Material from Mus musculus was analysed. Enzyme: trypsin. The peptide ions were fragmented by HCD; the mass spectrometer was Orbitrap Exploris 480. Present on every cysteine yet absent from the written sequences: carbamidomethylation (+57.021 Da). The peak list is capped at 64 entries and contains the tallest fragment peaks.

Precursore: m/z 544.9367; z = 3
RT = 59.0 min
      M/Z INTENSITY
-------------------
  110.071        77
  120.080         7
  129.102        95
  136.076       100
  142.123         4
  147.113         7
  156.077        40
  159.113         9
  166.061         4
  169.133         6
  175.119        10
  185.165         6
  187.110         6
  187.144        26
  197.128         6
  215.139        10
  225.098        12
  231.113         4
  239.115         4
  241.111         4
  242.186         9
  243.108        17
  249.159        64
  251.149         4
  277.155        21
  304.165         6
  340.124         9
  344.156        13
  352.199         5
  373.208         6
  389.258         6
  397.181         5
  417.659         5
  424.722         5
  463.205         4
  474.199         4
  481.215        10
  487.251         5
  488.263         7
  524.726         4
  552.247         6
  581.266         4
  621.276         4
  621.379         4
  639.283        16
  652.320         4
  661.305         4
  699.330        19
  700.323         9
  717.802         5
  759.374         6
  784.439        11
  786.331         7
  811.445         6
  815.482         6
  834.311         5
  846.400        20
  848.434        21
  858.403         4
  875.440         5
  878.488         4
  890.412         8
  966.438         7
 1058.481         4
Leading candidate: QFLSVAEDTSDHKR, probability 90%
PTMs: none | Theoretical neutral mass: 1631.7903 Da | Precursor error: -1.3 ppm | Intensity explained: 13% | Protein match: HEAT repeat-containing protein 6 (Heatr6, Q6P1G0) | Protein's organism: Mus musculus | Observed mass: 1631.788 Da | Residues whose order the peaks leave open: Q1-V5, A6-E7, T9-K13
Fragment annotation:
* 110.071 = H immonium
* 120.080 = F immonium
* 175.119 = y1
* 858.403 = y7
* 890.412 = b8
* 1058.481 = y9
Probable co-eluting peptide: IKFPDNPEK (2+, m/z 544.29): y1 147.113, b2 242.186, y3 373.208, b3 389.258, y4 487.251, y6 699.330, y7 846.400